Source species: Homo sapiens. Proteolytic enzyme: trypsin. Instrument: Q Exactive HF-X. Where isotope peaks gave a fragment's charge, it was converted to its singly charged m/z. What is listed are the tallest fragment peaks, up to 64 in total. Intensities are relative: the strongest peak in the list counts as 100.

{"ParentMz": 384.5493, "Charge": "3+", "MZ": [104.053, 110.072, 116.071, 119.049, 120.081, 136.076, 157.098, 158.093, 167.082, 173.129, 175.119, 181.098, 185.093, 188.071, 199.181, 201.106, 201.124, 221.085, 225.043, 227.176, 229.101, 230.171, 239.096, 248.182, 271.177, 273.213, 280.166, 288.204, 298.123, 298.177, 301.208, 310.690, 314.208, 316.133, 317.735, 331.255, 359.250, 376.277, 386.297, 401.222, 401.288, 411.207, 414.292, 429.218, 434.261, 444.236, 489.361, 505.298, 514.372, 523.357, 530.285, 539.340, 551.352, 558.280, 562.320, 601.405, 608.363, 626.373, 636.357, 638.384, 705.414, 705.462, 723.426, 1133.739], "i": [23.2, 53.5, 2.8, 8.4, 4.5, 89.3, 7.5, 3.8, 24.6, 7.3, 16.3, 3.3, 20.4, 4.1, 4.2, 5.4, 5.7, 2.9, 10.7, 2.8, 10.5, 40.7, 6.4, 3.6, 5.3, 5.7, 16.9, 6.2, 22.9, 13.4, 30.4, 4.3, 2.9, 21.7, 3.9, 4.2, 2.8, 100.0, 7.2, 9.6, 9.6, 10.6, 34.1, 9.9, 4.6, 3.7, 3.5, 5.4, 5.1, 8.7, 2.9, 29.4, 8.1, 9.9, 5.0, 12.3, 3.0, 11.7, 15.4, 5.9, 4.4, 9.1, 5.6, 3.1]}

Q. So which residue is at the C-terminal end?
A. It is lysine (K).

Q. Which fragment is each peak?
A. 376.277 -> y1, 539.340 -> y2, 626.373 -> y3, 723.426 -> y4, 229.101 -> b2, 316.133 -> b3, 429.218 -> b4, 359.250 -> y1-NH3, 608.363 -> y3-H2O, 705.414 -> y4-H2O, 298.123 -> b3-H2O, 411.207 -> b4-H2O, 201.106 -> a2, 401.222 -> a4, 157.098 -> int. PS-CO, 167.082 -> int. PS-H2O, 173.129 -> int. SL-CO, 185.093 -> int. PS, 201.124 -> int. SL, 280.166 -> int. PSL-H2O, 298.177 -> int. PSL, 104.053 -> immonium M, 136.076 -> immonium Y, 230.171 -> intact tag

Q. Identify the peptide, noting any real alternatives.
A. MPSLPSYK[TMT6plex], 99%